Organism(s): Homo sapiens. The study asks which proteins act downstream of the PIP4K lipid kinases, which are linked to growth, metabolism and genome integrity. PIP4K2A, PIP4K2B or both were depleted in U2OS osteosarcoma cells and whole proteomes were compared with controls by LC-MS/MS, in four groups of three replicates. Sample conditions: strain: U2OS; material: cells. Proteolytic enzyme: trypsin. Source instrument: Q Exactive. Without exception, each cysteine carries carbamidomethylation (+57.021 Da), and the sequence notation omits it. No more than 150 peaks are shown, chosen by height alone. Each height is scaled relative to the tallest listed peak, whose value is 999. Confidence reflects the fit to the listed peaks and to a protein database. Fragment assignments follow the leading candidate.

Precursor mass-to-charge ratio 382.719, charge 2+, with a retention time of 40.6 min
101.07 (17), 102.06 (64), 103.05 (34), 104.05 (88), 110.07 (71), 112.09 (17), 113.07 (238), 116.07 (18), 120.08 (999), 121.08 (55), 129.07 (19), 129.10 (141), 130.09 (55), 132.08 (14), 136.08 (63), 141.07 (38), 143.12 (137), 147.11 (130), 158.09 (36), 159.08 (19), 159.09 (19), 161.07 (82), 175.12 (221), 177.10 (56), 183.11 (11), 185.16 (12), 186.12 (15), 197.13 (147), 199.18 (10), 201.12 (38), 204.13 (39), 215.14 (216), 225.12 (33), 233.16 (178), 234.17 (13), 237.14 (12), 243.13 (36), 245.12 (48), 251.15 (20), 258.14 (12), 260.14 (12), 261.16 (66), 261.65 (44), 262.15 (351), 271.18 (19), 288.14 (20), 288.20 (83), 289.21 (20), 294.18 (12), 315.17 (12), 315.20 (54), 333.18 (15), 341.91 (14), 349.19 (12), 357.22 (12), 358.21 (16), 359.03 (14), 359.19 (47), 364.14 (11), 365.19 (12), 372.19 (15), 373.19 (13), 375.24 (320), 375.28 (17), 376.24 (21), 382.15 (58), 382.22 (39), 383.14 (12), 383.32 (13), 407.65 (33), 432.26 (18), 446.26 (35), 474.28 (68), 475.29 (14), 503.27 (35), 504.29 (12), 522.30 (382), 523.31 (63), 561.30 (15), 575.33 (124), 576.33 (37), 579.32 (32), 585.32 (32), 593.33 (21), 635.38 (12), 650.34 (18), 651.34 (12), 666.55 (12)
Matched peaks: 147.11 y1 +K, 294.18 y2 +F, 579.32 y5 +EGV, 186.12 b2 +KG, 315.17 b3 +E, 372.19 b4 +G, 129.10 y1-H2O, 130.09 y1-NH3, 432.26 y4-H2O, 561.30 y5-H2O, 102.06 imm(E), 120.08 imm(F), 121.08 imm(F) isotope
Candidate: KGEGVFK
Certainty: high
Competing matches: none
PTMs: none; Monoisotopic mass: 763.4228 Da; Taxon: Homo sapiens; Observed mass: 763.423 Da